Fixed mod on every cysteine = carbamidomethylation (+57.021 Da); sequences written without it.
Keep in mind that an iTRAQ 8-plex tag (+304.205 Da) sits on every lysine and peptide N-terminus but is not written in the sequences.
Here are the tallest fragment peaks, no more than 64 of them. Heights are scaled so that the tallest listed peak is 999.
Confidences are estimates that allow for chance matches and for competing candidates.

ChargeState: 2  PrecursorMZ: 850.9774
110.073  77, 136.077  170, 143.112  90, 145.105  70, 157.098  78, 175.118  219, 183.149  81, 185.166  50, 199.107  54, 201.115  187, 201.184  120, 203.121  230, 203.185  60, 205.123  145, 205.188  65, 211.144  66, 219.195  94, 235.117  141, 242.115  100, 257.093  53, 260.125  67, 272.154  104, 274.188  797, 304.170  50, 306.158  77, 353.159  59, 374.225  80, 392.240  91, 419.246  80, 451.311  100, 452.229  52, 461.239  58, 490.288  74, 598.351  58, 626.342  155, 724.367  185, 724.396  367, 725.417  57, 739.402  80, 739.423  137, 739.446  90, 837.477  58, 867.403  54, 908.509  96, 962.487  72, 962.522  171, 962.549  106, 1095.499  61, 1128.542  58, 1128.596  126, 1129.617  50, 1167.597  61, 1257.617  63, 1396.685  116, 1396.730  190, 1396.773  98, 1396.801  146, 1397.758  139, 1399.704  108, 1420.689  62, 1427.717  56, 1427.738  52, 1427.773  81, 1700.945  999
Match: SSFLPSYIIDVR - probable, 90%
Mods: only the fixed ones
Chemical formula: C72[13C]7H125N18[15N]O22
Intensity explained: 37%
Backbone bonds with an ion: 5 of 11
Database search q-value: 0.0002
Protein match: Cleavage and polyadenylation specific factor 1 (CPSF1, A0ABI7VTB7)
Position in protein: 186-197
Precursor neutral mass: 1699.940 Da
Stretches of unproven order: S2-F3, P5-D10
Peak assignments:
- imm(Y), 136.08
- y1, 175.12
- y2, 274.19
- b1, 392.24
- internal LPSY, 461.24
- a3, 598.35
- b3, 626.34
- b4, 739.42
- y8, 962.52
- b10, 1427.77
- p, 1700.95

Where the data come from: The analysed material came from Felis catus. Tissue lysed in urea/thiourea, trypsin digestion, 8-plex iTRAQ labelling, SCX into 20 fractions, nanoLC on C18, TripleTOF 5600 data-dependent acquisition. Sample details: time: 7 days post-infection. The peptides result from digestion with trypsin. What were the spectra measured on? TripleTOF 5600.